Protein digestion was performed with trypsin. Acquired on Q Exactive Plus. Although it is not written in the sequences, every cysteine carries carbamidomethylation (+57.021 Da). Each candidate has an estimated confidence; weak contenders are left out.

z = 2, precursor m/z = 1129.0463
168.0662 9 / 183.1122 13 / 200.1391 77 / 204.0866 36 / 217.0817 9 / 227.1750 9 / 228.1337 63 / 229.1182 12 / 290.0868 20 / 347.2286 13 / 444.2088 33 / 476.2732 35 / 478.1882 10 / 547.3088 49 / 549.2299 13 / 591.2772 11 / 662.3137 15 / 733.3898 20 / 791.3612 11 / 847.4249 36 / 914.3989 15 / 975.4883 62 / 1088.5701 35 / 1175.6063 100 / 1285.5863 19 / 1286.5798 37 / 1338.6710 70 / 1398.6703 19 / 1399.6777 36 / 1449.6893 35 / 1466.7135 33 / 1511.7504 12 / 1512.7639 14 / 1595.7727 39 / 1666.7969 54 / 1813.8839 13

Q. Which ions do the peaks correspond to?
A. 200.1391 a2 | 217.0817 internal TD | 228.1337 b2 | 347.2286 y3 | 444.2088 b4 | 476.2732 y4 | 547.3088 y5 | 591.2772 b5 | 662.3137 b6 | 733.3898 y6 | 791.3612 b7 | 847.4249 y7 | 975.4883 y8 | 1088.5701 y9 | 1175.6063 y10 | 1338.6710 y11 | 1449.6893 y12-NH3 | 1466.7135 y12 | 1595.7727 y13 | 1666.7969 y14 | 1813.8839 y15

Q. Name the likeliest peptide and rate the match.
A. NITDFAEQYSIQNWAESIK
ID confidence: firm

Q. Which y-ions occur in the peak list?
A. y3, y4, y5, y6, y7, y8, y9, y10, y11, y12, y13, y14 and y15.

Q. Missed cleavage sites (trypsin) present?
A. None were missed.

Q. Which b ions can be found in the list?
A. b2, b4, b5, b6 and b7.